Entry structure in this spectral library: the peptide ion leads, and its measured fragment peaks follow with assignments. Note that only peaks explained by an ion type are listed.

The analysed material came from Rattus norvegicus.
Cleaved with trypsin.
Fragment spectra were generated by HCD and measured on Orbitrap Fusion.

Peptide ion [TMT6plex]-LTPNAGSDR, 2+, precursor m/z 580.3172
ion 158.092: 128 [y1-NH3]
ion 175.119: 646 [y1]
ion 212.103: 127 [int. PN]
ion 230.170: 999 [cleaved tag]
ion 273.119: 91 [y2-NH3]
ion 283.140: 77 [int. PNA]
ion 315.259: 302 [a1]
ion 343.254: 437 [b1]
ion 416.307: 93 [a2]
ion 434.199: 60 [y4]
ion 444.302: 541 [b2]
ion 505.236: 96 [y5]
ion 542.220: 72 [int. PNAGSD]
ion 571.312: 119 [precursor-H2O^2+]
ion 602.252: 84 [y6-NH3]
ion 655.397: 251 [b4]
ion 698.439: 87 [a5]
ion 699.305: 110 [y7-NH3]
ion 716.331: 478 [y7]
ion 726.434: 96 [b5]
ion 783.455: 83 [b6]
ion 817.378: 282 [y8]
ion 985.511: 134 [b8]
Conf.: high, 99%

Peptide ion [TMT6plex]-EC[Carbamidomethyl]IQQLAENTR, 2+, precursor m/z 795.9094
ion 158.092: 190 [y1-NH3]
ion 175.119: 442 [y1]
ion 230.170: 999 [cleaved tag]
ion 246.127: 266 [int. C[Carbamidomethyl]I-CO]
ion 257.124: 130 [int. QQ]
ion 259.140: 130 [y2-NH3]
ion 274.122: 109 [int. C[Carbamidomethyl]I]
ion 276.167: 135 [y2]
ion 331.218: 319 [a1]
ion 359.213: 465 [b1]
ion 370.209: 147 [int. IQQ]
ion 373.183: 166 [y3-NH3]
ion 390.210: 349 [y3]
ion 402.180: 156 [int. C[Carbamidomethyl]IQ]
ion 491.249: 338 [a2]
ion 519.244: 886 [b2]
ion 590.289: 181 [y5]
ion 604.332: 357 [a3]
ion 632.328: 480 [b3]
ion 703.373: 135 [y6]
ion 732.391: 131 [a4]
ion 760.386: 594 [b4]
ion 860.450: 139 [a5]
ion 888.444: 496 [b5]
ion 959.490: 173 [y8]
ion 1001.527: 141 [b6]
ion 1072.569: 214 [b7]
ion 1232.603: 237 [y10]
Conf.: high, 99%

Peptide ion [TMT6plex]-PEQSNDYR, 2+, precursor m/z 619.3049
ion 136.076: 125 [immonium Y]
ion 158.092: 82 [y1-NH3]
ion 175.119: 236 [y1]
ion 230.170: 275 [cleaved tag]
ion 321.156: 112 [y2-NH3]
ion 338.182: 999 [y2]
ion 428.271: 47 [a2]
ion 436.182: 22 [y3-NH3]
ion 456.266: 130 [b2]
ion 556.329: 43 [a3]
ion 584.324: 98 [b3]
ion 643.363: 19 [a4]
ion 654.285: 27 [y5]
ion 671.357: 53 [b4]
ion 757.406: 22 [a5]
ion 782.342: 55 [y6]
ion 785.399: 63 [b5]
ion 883.400: 29 [b6-NH3]
ion 900.425: 341 [b6]
ion 911.383: 23 [y7]
Conf.: high, 99%

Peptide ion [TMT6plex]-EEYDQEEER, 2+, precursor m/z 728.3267
ion 136.076: 99 [immonium Y]
ion 158.092: 194 [y1-NH3]
ion 175.119: 707 [y1]
ion 230.170: 369 [cleaved tag]
ion 241.082: 195 [int. EE-H2O]
ion 244.093: 69 [int. DQ]
ion 259.092: 107 [int. EE]
ion 287.135: 108 [y2-NH3]
ion 304.162: 573 [y2]
ion 331.218: 190 [a1]
ion 359.213: 265 [b1]
ion 373.136: 67 [int. DQE]
ion 433.204: 176 [y3]
ion 460.261: 134 [a2]
ion 488.256: 473 [b2]
ion 562.248: 72 [y4]
ion 651.319: 236 [b3]
ion 672.294: 187 [y5-H2O]
ion 673.278: 168 [y5-NH3]
ion 690.305: 632 [y5]
ion 766.346: 999 [b4]
ion 805.332: 95 [y6]
ion 866.409: 111 [a5]
ion 894.404: 296 [b5]
ion 968.395: 184 [y7]
ion 995.451: 128 [a6]
ion 1023.446: 214 [b6]
ion 1097.437: 204 [y8]
ion 1152.490: 135 [b7]
Conf.: high, 99%

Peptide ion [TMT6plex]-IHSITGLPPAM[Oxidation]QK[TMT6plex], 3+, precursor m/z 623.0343
ion 141.102: 113 [int. PA-CO]
ion 169.097: 116 [int. PA]
ion 230.170: 854 [cleaved tag]
ion 240.660: 187 [b2^2+]
ion 266.150: 120 [int. PPA]
ion 284.176: 416 [b3^2+]
ion 315.259: 226 [a1]
ion 343.254: 433 [b1]
ion 376.276: 562 [y1]
ion 378.234: 432 [y5-CH4SO^2+]
ion 382.237: 236 [b5-H2O^2+]
ion 410.233: 312 [y5^2+]
ion 410.748: 259 [b6-H2O^2+]
ion 419.753: 632 [b6^2+]
ion 426.761: 999 [y6-CH4SO^2+]
ion 458.760: 709 [y6^2+]
ion 480.313: 502 [b2]
ion 487.308: 131 [y2-NH3]
ion 504.334: 403 [y2]
ion 549.334: 166 [b3-H2O]
ion 567.345: 776 [b3]
ion 587.371: 480 [y3-CH4SO]
ion 651.370: 127 [y3]
ion 652.434: 133 [a4]
ion 658.408: 449 [y4-CH4SO]
ion 680.429: 232 [b4]
ion 755.461: 693 [y5-CH4SO]
ion 781.476: 160 [b5]
ion 819.459: 159 [y5]
ion 820.483: 153 [b6-H2O]
ion 838.498: 643 [b6]
ion 852.514: 382 [y6-CH4SO]
ion 923.587: 250 [a7]
ion 951.582: 201 [b7]
Conf.: high, 99%

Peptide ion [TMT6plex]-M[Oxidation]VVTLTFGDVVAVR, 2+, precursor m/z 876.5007
ion 120.081: 189 [immonium F]
ion 158.092: 103 [y1-NH3]
ion 175.119: 539 [y1]
ion 230.170: 922 [cleaved tag]
ion 257.161: 108 [y2-NH3]
ion 320.124: 140 [int. FGD]
ion 328.198: 122 [y3-NH3]
ion 345.225: 107 [y3]
ion 377.206: 207 [b1]
ion 412.276: 486 [b2-CH4SO]
ion 421.172: 157 [int. TFGD]
ion 476.274: 91 [b2]
ion 511.344: 394 [b3-CH4SO]
ion 543.361: 999 [y5]
ion 612.393: 381 [b4-CH4SO]
ion 725.477: 268 [b5-CH4SO]
ion 826.525: 208 [b6-CH4SO]
ion 844.501: 819 [precursor-CH4SO^2+]
ion 862.477: 179 [y8]
ion 963.526: 180 [y9]
ion 1076.609: 302 [y10]
ion 1145.640: 395 [b9-CH4SO]
ion 1177.657: 377 [y11]
ion 1276.726: 292 [y12]
ion 1375.794: 205 [y13]
Conf.: high, 99%